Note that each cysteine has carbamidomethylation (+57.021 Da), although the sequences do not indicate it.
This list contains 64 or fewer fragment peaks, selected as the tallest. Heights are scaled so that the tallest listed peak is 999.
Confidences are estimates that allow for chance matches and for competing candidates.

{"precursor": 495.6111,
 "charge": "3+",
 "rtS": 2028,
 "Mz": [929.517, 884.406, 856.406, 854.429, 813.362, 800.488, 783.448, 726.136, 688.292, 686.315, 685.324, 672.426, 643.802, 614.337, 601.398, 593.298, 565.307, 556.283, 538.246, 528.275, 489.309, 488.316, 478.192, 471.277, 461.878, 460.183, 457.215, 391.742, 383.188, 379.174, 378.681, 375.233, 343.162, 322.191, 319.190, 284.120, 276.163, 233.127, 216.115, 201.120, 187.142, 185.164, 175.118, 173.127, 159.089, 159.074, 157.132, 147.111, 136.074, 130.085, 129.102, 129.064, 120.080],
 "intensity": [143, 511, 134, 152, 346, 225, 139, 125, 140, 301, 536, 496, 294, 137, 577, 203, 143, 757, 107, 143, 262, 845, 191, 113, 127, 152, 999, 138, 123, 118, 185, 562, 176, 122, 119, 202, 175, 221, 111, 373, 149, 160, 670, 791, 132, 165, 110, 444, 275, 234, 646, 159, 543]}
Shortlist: {"RGNEVEQALLVTR": 0.99}
Modifications: none | Formula: C62H109N21O21 | Calculated monoisotopic mass: 1483.8107 Da | Precursor mass error: +0.5 ppm | Intensity explained: 52% | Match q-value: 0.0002 | Organism: Caenorhabditis elegans | Observed mass: 1483.811 Da
Matched peaks:
* 173.127 = internal VT-CO
* 175.118 = y(1)
* 201.120 = internal VT
* 276.163 = y(2)
* 343.162 = b(6)++
* 375.233 = y(3)
* 391.742 = y(7)-H2O++
* 457.215 = b(4)
* 488.316 = y(4)
* 556.283 = b(5)
* 601.398 = y(5)
* 672.426 = y(6)
* 685.324 = b(6)
* 800.488 = y(7)
* 884.406 = b(8)
* 929.517 = y(8)

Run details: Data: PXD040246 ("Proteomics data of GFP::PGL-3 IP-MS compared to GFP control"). Organism of origin: Caenorhabditis elegans. Experimental condition: material: embryos; treatment: heat stress (26 °C); extract: GFP-Trap immunoprecipitation. Peptides were produced with trypsin as the protease. Acquisition details: instrument Orbitrap Exploris 480, fragmentation HCD.